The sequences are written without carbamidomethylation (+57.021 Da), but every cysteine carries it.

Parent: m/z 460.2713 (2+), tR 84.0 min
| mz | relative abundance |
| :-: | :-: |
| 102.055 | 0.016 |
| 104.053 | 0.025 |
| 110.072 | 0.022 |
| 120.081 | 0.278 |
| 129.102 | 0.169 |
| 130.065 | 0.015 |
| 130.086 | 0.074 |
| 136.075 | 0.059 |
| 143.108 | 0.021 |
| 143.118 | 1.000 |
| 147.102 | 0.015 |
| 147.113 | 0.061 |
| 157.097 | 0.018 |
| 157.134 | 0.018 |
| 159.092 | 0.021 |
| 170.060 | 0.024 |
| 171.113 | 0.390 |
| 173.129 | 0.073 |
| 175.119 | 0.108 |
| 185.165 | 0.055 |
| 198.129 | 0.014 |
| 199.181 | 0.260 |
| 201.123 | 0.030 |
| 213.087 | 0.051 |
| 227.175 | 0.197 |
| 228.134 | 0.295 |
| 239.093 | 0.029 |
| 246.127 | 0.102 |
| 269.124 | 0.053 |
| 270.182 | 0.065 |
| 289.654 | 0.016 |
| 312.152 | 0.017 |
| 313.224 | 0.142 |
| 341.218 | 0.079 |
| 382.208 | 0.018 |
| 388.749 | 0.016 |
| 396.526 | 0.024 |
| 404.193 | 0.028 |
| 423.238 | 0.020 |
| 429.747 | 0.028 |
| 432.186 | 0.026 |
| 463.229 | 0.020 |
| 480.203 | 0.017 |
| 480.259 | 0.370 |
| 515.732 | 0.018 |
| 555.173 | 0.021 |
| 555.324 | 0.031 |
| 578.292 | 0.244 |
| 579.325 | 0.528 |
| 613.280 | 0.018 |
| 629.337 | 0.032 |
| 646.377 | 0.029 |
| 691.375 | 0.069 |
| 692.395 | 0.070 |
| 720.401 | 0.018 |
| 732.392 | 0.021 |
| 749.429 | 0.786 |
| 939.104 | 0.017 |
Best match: AVGLVGTFR
Reliability: confident, 99%
Modified residues: none
Monoisotopic mass: 918.5287 Da
Bonds covered: 6 of 8
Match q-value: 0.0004
Precursor neutral mass: 918.528 Da
Order not shown by the fragments: A1-V2, T7-F8
What each peak is: 175.119 -> y1 +R | 423.238 -> y3 +TF | 480.259 -> y4 +G | 579.325 -> y5 +V | 749.429 -> y7 +GL | 171.113 -> b2 +AV | 228.134 -> b3 +G | 341.218 -> b4 +L | 463.229 -> y4-NH3 | 143.118 -> a2 | 313.224 -> a4 | 129.102 -> int VG-CO | 157.097 -> int VG | 270.182 -> int VGL | 120.081 -> imm F

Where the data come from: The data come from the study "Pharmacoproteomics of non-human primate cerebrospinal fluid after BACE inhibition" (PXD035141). The origin of the sample is Macaca mulatta. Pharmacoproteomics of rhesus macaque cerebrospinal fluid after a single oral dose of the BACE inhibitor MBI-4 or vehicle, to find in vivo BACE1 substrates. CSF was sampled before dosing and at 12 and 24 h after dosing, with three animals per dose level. Sample conditions: material: cerebrospinal fluid. Protease: trypsin. Fragmentation: HCD; instrument: Q Exactive.